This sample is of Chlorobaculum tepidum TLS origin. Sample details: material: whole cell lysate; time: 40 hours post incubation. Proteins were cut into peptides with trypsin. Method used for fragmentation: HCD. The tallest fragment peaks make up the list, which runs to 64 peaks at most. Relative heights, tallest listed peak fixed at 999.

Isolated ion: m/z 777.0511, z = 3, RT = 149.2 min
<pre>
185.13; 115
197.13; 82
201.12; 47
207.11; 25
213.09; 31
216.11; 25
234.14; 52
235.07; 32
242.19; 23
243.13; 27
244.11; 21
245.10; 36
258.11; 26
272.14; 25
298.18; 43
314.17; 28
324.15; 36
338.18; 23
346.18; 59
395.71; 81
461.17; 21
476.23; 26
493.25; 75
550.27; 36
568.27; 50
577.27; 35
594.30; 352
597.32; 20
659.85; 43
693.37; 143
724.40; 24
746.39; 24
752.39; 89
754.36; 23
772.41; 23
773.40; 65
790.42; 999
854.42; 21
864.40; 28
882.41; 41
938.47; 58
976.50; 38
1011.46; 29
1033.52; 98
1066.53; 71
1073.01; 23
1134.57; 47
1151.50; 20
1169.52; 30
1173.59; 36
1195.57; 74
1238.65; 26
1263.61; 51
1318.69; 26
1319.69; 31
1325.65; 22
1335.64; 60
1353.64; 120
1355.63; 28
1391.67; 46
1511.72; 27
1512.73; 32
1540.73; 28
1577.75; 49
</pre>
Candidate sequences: {"AIETSLHWQETGWPVTFGNR": 0.99}
PTMs: none
Molecular formula: C106H153N29O31
Share of listed intensity explained: 80%
Bond coverage: 13 of 19
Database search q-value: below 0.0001
Order not shown by the fragments: A1-I2, T4-H7, G18-R20
Ions assigned:
ion	m/z
y7	790.42
y5	594.30
y6	693.37
b12	1353.64
b2	185.13
y9	1033.52
b7	752.39
PV internal	197.13
y7^2+	395.71
y4	493.25
b10	1195.57
b9	1066.53
y7-NH3	773.40
b12-H2O	1335.64
y3	346.18
b8	938.47
y11	1263.61
y13	1577.75
y10	1134.57
SL internal	201.12
y12	1391.67
PVT internal	298.18
y8	976.50
HW internal	324.15
y5-NH3	577.27
b3	314.17
IE internal	243.13
y4-NH3	476.23
QE internal	258.11
y2-NH3	272.14
GW-CO internal	216.11
a7	724.40
y18^2+	1073.01
y7-H2O	772.41
y6-H2O^2+	338.18
a12	1325.65
GW internal	244.11
b6-H2O	597.32